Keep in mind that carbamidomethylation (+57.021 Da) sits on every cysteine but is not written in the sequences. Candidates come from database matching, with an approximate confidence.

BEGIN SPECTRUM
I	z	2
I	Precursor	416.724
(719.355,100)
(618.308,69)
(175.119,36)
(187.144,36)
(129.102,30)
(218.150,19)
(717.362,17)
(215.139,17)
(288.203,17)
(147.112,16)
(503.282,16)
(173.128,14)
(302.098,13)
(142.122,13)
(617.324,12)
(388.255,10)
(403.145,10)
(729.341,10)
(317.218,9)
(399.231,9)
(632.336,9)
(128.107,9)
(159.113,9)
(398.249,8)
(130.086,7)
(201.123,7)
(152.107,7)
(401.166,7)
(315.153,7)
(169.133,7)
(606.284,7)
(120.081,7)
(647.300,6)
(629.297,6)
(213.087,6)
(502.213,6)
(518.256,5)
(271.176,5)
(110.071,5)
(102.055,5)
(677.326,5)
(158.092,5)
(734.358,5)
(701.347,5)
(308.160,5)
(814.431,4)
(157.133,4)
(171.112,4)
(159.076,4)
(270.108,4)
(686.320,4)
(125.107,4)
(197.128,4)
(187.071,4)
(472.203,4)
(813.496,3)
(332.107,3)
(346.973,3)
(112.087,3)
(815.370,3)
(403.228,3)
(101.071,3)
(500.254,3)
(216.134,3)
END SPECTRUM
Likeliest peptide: LTDDAVAK - high
Formula: C35H61N9O14
Fragment ions:
* 129.102 = y1-H2O
* 130.086 = y1-NH3
* 147.112 = y1
* 159.076 = internal DA-CO
* 171.112 = internal AV
* 187.071 = internal DA
* 187.144 = a2
* 197.128 = b2-H2O
* 201.123 = y2-NH3
* 215.139 = b2
* 218.150 = y2
* 302.098 = internal DDA
* 317.218 = y3
* 332.107 = internal TDD
* 388.255 = y4
* 401.166 = internal DDAV
* 403.145 = internal TDDA
* 503.282 = y5
* 618.308 = y6
* 701.347 = y7-H2O
* 719.355 = y7

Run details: The sample was prepared from Nicotiana benthamiana. The sample: material: leaf nuclear fractions and isolated Cajal bodies; extract: fluorescence-activated sorted nuclei and particles, crosslink reversed; method: label-free, Orbitrap Exploris 480, top20 HCD; pooled peak list. Protease used: trypsin. Processing: isotope clusters collapsed and converted to charge 1; other peaks left as measured.